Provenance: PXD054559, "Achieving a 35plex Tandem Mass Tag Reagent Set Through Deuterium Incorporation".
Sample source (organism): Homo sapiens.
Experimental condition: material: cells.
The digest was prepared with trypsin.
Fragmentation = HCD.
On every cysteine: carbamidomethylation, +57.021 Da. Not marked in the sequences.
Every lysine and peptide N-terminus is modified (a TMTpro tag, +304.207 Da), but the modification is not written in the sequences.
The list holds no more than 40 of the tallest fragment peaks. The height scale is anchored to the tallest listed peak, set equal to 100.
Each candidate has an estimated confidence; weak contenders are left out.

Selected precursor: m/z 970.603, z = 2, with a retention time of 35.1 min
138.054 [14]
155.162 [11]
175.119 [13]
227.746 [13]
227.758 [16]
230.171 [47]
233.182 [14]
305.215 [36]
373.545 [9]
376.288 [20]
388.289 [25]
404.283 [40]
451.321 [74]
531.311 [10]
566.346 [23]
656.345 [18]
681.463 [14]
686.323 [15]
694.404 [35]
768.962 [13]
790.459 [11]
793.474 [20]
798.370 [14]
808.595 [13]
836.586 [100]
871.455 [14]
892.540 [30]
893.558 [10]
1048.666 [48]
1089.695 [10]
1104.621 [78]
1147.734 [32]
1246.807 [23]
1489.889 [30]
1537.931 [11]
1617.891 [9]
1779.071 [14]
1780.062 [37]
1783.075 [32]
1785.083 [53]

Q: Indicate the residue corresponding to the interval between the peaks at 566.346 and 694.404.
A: The residue mass of glutamine (Q) is 128.059, which matches the gap of 128.058.

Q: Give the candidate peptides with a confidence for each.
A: VKPDVVQDK - 99%

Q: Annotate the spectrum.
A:
  451.321 y1
  566.346 y2
  694.404 y3
  793.474 y4
  892.540 y5
  1104.621 y7
  768.962 y8^2+
  404.283 b1
  836.586 b2
  1048.666 b4
  1147.734 b5
  1246.807 b6
  1489.889 b8
  376.288 a1
  808.595 a2
  305.215 intact tag